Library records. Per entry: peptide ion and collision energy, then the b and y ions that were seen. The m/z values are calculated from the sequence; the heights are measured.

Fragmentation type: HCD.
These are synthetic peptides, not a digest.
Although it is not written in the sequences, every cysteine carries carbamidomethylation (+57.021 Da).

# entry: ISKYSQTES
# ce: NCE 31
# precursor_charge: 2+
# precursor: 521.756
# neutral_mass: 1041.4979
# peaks
(106.050 37.0) [y1]
(201.123 41.0) [b2]
(235.092 19.0) [y2]
(329.218 13.0) [b3]
(336.140 19.0) [y3]
(469.235 17.0) [b8++]
(492.282 25.0) [b4]
(707.372 23.0) [b6]
(808.420 42.0) [b7]
(842.389 45.0) [y7]
(929.421 100.0) [y8]

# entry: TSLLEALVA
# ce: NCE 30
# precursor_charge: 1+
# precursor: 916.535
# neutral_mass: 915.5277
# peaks
(189.087 11.0) [b2]
(302.171 42.0) [b3]
(415.255 21.0) [b4]
(544.298 17.0) [b5]
(615.335 100.0) [b6]
(728.419 38.0) [b7]
(827.487 9.0) [b8]

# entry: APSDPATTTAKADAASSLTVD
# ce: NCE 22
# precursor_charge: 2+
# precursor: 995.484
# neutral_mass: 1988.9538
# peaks
(371.156 66.7) [b4]
(828.907 66.7) [b18++]
(879.431 100.0) [b19++]
(911.439 16.7) [y19++]
(928.965 100.0) [b20++]

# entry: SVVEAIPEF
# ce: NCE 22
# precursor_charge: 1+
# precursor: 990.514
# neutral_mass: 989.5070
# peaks
(286.176 3.0) [b3]
(392.182 56.0) [y3]
(415.219 5.0) [b4]
(486.256 98.0) [b5]
(505.266 8.0) [y4]
(576.303 1.0) [y5]
(599.340 100.0) [b6]
(696.393 2.0) [b7]
(705.345 1.0) [y6]
(825.435 2.0) [b8]

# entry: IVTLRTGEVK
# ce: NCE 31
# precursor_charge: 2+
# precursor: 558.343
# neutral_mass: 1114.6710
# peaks
(147.113 100.0) [y1]
(213.160 33.0) [b2]
(246.181 72.0) [y2]
(452.267 20.0) [y8++]
(501.801 31.0) [y9++]
(533.293 7.0) [y5]
(689.394 8.0) [y6]
(802.478 13.0) [y7]
(870.504 88.0) [b8]
(903.526 90.0) [y8]
(969.573 36.0) [b9]
(1002.594 12.0) [y9]

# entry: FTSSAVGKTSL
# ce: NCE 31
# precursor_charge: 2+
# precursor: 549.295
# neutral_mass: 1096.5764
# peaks
(132.102 11.0) [y1]
(219.134 14.0) [y2]
(249.123 64.0) [b2]
(302.687 2.0) [y6++]
(320.182 8.0) [y3]
(423.187 2.0) [b4]
(448.277 19.0) [y4]
(494.225 7.0) [b5]
(505.298 89.0) [y5]
(604.366 67.0) [y6]
(675.404 39.0) [y7]
(762.436 29.0) [y8]
(778.409 3.0) [b8]
(849.468 100.0) [y9]
(879.457 7.0) [b9]
(950.515 20.0) [y10]
(966.489 3.0) [b10]

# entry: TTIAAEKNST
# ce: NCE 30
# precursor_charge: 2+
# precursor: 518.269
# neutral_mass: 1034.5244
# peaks
(120.066 24.0) [y1]
(203.103 75.0) [b2]
(207.098 4.0) [y2]
(316.187 13.0) [b3]
(387.224 13.0) [b4]
(417.222 15.0) [y8++]
(449.235 15.0) [y4]
(458.740 5.0) [b9++]
(578.278 24.0) [y5]
(649.315 65.0) [y6]
(720.352 100.0) [y7]
(829.441 6.0) [b8]
(833.436 51.0) [y8]
(916.473 5.0) [b9]

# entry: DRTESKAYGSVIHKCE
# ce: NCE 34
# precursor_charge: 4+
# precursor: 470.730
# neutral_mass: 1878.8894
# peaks
(148.060 31.0) [y1]
(272.135 13.0) [b2]
(287.126 34.0) [y4++]
(308.091 28.0) [y2]
(343.668 20.0) [y5++]
(365.840 2.0) [b10+++]
(373.183 10.0) [b3]
(393.202 6.0) [y6++]
(394.698 37.0) [b7++]
(431.220 5.0) [y11+++]
(436.186 56.0) [y3]
(436.718 11.0) [y7++]
(460.231 11.0) [y12+++]
(465.229 46.0) [y8++]
(476.230 9.0) [b8++]
(482.244 7.0) [b13+++]
(502.226 76.0) [b4]
(504.741 5.0) [b9++]
(524.943 8.0) [b14+++]
(546.761 49.0) [y9++]
(548.257 21.0) [b10++]
(573.245 100.0) [y4]
(578.286 5.0) [b15+++]
(582.279 34.0) [y10++]
(589.258 59.0) [b5]
(597.791 9.0) [b11++]
(654.333 4.0) [b12++]
(686.329 30.0) [y5]
(717.353 31.0) [b6]
(722.863 2.0) [b13++]
(785.397 9.0) [y6]
(788.390 10.0) [b7]
(872.429 6.0) [y7]
(929.451 18.0) [y8]
(1307.659 2.0) [b12]

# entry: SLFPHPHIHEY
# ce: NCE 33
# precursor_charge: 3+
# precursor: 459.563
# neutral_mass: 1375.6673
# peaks
(182.081 18.0) [y1]
(201.123 39.0) [b2]
(311.124 4.0) [y2]
(349.666 2.0) [y5++]
(398.193 16.0) [y6++]
(448.183 57.0) [y3]
(466.722 42.0) [y7++]
(515.249 28.0) [y8++]
(561.267 16.0) [y4]
(582.303 8.0) [b5]
(588.783 13.0) [y9++]
(698.326 18.0) [y5]
(795.378 100.0) [y6]
(816.415 1.0) [b7]
(932.437 6.0) [y7]
(1029.490 3.0) [y8]

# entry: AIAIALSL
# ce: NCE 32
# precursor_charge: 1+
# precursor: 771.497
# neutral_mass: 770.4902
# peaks
(132.102 1.0) [y1]
(185.128 34.0) [b2]
(219.134 11.0) [y2]
(256.166 100.0) [b3]
(332.218 3.0) [y3]
(369.250 51.0) [b4]
(403.255 2.0) [y4]
(440.287 60.0) [b5]
(553.371 5.0) [b6]
(640.403 2.0) [b7]

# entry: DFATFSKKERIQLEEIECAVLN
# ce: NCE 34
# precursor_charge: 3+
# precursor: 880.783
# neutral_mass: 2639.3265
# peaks
(133.061 22.0) [y1]
(246.145 32.0) [y2]
(263.103 40.0) [b2]
(334.140 19.0) [b3]
(435.187 14.0) [b4]
(726.386 10.0) [b12++]
(782.928 10.0) [b13++]
(847.449 27.0) [b14++]
(911.970 100.0) [b15++]
(925.478 5.0) [b8]
(968.512 63.0) [b16++]
(1033.034 64.0) [b17++]
(1103.580 22.0) [y18++]
(1113.049 25.0) [b18++]
(1148.568 61.0) [b19++]
(1198.102 23.0) [b20++]